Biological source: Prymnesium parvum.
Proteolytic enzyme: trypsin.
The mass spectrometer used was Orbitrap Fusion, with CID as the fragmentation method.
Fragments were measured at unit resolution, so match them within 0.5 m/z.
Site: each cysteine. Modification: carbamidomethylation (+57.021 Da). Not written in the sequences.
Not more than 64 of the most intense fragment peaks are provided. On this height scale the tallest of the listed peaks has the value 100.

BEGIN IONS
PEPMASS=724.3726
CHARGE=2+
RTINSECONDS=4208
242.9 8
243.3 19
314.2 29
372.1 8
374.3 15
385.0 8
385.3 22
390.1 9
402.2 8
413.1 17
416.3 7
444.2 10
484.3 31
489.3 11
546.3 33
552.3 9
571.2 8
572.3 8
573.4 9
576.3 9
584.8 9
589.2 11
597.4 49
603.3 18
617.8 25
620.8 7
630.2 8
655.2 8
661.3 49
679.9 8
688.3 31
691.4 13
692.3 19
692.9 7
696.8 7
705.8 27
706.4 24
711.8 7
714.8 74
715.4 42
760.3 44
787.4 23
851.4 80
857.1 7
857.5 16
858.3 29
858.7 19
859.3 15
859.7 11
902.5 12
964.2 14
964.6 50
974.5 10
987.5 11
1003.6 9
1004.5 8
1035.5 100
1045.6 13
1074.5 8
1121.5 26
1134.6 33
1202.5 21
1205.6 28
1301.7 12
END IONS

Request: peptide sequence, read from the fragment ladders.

With a charge of 2+, the precursor at m/z 724.3726 amounts to 1446.731 Da as a neutral molecule.

Take water plus a proton (19.018) as the start and read the y series from the C-terminus:
y? 402.2: +383.2 = a gap, left open
y? 489.3: +87.1 = S
y? 576.3: +87.0 = S
y? 691.4: +115.1 = D
y? 851.4: +160.0 = C(+57.02)
y? 964.6: +113.2 = L/I
y? 1035.5: +70.9 = A
y? 1134.6: +99.1 = V
y? 1205.6: +71.0 = A
Remaining mass between the last y ion and MH+: 242.1 = a gap that fits E + L/I, or K/Q + N (order open)

b ions in order from the N-terminus, measured from a proton (1.007):
b2 243.3: +242.3 = a gap that fits E + L/I, or K/Q + N (order open)
b3 314.2: +70.9 = A
b5 484.3: +170.1 = a gap that fits A + V, or G + L/I (order open)
b6 597.4: +113.1 = L/I
b? 1202.5: +605.1 = a gap, left open
b? 1301.7: +99.2 = V
The whole peptide (MH+ - H2O) lies 128.0 above the last b ion, matching K/Q

Between the cleavages of b 1202.5 and y 402.2, by the precursor mass: 156.0 = a gap that fits R, or G + V (order open)

That gives [gap 242.3]AVALCDSS[gap 156.0]V(K/Q); these steps do not settle the rest. Mass does not tell L from I, so L stands for either.

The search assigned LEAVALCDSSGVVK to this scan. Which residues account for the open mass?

The gap of 242.3 is LE, calculated 242.127.
The gap of 156.0 is GV, calculated 156.090.
Its calculated mass is 1446.739 Da, and the precursor gives 1446.731.

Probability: 99%
Fragment assignments: 402.2 -> y4; 489.3 -> y5 +S; 576.3 -> y6 +S; 691.4 -> y7 +D; 851.4 -> y8 +C; 964.6 -> y9 +L; 1035.5 -> y10 +A; 1134.6 -> y11 +V; 1205.6 -> y12 +A; 603.3 -> y12++; 243.3 -> b2 +LE; 314.2 -> b3 +A; 484.3 -> b5 +VA; 597.4 -> b6 +L; 1202.5 -> b12; 1301.7 -> b13 +V; 385.3 -> a4 or y4-NH3; 715.4 -> precursor-H2O++